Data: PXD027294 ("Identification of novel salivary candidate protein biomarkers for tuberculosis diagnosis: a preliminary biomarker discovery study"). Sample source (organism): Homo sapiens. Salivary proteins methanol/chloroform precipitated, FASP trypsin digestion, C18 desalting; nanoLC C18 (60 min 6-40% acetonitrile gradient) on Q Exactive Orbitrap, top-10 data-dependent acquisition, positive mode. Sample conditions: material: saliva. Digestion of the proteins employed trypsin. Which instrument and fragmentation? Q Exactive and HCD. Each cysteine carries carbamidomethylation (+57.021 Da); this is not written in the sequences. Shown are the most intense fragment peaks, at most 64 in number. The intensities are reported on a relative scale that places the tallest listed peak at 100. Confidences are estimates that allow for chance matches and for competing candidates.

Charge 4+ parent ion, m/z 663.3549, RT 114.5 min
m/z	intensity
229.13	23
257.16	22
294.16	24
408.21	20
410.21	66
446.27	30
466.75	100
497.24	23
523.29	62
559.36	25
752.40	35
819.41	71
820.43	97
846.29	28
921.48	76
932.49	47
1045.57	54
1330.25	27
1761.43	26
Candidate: HRPALEDLLLGSEANLTCTLTGLR
Match confidence: 90%
Molecular formula: C113H192N34O37S | Calculated mass: 2649.3908 Da | Precursor error: -0.1 ppm | Matched intensity: 76% | Bond coverage: 8 of 23 | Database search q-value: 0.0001 | Observed mass: 2649.390 Da | Peptide ends: one end was not made by the enzyme | Residues whose order the peaks leave open: H1-R2, P3-D7, L10-L16, C18-T19, T21-R24
Peaks accounted for: 466.75 = b8 2+, 820.43 = y7, 921.48 = y8, 819.41 = b7, 410.21 = b7 2+, 523.29 = b9 2+, 1045.57 = b9, 932.49 = b8, 446.27 = y4, 559.36 = y5, 294.16 = b2